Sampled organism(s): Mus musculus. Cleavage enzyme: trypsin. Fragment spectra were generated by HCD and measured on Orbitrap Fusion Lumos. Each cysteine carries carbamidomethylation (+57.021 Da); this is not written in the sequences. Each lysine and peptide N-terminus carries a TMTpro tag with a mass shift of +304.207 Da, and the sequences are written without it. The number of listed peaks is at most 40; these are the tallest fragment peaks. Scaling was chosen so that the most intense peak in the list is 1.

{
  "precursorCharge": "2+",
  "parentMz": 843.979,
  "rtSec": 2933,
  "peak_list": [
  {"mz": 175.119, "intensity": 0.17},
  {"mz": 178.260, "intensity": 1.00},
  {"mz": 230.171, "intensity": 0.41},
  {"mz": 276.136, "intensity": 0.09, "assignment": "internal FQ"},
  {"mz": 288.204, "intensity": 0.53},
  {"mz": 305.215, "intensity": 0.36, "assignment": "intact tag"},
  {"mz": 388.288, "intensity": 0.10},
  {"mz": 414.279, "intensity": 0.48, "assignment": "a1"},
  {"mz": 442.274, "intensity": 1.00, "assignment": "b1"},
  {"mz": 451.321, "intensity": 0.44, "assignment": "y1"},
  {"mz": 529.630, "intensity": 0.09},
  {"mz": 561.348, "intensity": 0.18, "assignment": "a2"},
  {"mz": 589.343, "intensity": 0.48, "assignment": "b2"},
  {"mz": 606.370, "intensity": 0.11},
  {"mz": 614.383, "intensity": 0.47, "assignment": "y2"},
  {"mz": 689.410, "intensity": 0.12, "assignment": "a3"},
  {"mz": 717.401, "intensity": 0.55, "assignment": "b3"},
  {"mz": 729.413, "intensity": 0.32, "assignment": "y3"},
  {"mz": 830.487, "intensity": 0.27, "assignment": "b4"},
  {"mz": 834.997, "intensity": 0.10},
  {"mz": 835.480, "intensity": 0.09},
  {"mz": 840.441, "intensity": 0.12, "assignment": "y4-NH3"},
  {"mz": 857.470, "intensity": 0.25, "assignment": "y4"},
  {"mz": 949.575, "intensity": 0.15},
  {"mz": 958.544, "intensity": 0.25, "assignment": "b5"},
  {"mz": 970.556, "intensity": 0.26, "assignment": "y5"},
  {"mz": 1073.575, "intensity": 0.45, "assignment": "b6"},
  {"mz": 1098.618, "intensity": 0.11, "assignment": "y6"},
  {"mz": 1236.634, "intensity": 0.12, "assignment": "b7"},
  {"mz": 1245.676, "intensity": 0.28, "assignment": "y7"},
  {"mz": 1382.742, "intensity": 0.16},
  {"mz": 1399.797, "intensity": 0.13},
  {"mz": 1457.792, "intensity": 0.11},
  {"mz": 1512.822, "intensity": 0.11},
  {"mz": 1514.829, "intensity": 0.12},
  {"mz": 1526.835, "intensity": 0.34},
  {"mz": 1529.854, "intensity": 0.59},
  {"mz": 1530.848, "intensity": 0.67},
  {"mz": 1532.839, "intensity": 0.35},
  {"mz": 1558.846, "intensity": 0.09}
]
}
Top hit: HFQLQDYK [99%]
Molecular formula: C66[13C]14H121N15[15N]4O20 | Monoisotopic mass: 1685.9386 Da | Matched intensity: 55% | Cleavages seen: 7 of 7 | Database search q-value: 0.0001 | Protein: Protein unc-45 homolog B (Unc45b, Q8CGY6) | Position in protein: 16-23 | Taxon: Mus musculus | Observed mass: 1685.943 Da | Residues the ladder does not order: none